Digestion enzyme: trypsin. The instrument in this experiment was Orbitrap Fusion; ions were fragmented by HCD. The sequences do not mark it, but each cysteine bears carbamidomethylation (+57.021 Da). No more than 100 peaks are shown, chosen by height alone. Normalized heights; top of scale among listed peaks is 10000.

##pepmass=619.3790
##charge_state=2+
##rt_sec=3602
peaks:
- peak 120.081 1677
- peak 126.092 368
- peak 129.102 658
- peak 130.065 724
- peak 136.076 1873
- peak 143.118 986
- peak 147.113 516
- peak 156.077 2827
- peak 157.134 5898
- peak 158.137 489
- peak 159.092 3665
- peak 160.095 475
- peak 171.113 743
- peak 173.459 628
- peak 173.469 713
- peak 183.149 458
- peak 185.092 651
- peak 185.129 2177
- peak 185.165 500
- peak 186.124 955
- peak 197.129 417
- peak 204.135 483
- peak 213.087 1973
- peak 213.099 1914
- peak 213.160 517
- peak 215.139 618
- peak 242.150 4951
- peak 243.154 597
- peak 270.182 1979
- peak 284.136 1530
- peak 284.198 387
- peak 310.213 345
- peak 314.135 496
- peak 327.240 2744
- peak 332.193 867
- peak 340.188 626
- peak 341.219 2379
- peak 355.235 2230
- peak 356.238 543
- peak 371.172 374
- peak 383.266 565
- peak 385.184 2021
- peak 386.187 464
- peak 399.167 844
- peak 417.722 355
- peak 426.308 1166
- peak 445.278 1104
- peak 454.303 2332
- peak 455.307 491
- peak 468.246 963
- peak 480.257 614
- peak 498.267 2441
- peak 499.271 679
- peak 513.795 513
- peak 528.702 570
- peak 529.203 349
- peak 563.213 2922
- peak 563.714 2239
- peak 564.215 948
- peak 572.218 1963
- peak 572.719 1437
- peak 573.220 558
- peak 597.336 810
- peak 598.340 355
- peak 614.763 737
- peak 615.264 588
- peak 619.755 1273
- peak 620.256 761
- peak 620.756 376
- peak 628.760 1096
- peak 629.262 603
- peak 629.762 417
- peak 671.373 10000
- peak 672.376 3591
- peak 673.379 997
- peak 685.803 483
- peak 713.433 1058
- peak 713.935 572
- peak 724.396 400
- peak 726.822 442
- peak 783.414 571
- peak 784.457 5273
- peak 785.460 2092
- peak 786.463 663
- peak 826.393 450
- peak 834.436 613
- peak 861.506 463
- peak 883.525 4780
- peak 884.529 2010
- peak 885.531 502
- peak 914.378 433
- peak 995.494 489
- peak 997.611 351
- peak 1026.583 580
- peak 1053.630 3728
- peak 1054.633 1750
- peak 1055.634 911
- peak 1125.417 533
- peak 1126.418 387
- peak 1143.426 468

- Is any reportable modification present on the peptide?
  No modifications to list.

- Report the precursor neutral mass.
  Evaluating 2 × (m/z − 1.00728) gives 1236.743 Da.

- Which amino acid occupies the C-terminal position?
  Lysine [K].

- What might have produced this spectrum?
  AIGLVIPELQGK
Confidence: near certain

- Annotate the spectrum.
  147.11 -> y1 | 204.14 -> y2 | 332.19 -> y3 | 445.28 -> y4 | 671.37 -> y6 | 784.46 -> y7 | 883.53 -> y8 | 1053.63 -> y10 | 185.13 -> b2 | 242.15 -> b3 | 355.24 -> b4 | 454.30 -> b5 | 129.10 -> y1-H2O | 186.12 -> y2-H2O | 157.13 -> a2 | 327.24 -> a4 | 426.31 -> a5 | 143.12 -> internal IG-CO | 171.11 -> internal IG | 185.17 -> internal LV-CO | 213.16 -> internal LV | 270.18 -> internal GLV | 284.20 -> internal IGL | 310.21 -> internal VIP | 340.19 -> internal IPE | 383.27 -> internal IGLV | 468.25 -> internal PELQ | 158.14 -> a2 isotope | 243.15 -> b3 isotope | 356.24 -> b4 isotope | 455.31 -> b5 isotope | 672.38 -> y6 isotope | 673.38 -> y6 2nd isotope | 785.46 -> y7 isotope | 786.46 -> y7 2nd isotope | 884.53 -> y8 isotope | 885.53 -> y8 2nd isotope | 1054.63 -> y10 isotope | 1055.63 -> y10 2nd isotope

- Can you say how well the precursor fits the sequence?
  The computed m/z is 619.3794; the error is therefore -0.6 ppm.

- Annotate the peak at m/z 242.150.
  The peak at m/z 242.150 is assigned to b3, which represents the first 3 residues (AIG), charge 1+.

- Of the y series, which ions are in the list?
  y1, y2, y3, y4, y6, y7, y8 and y10.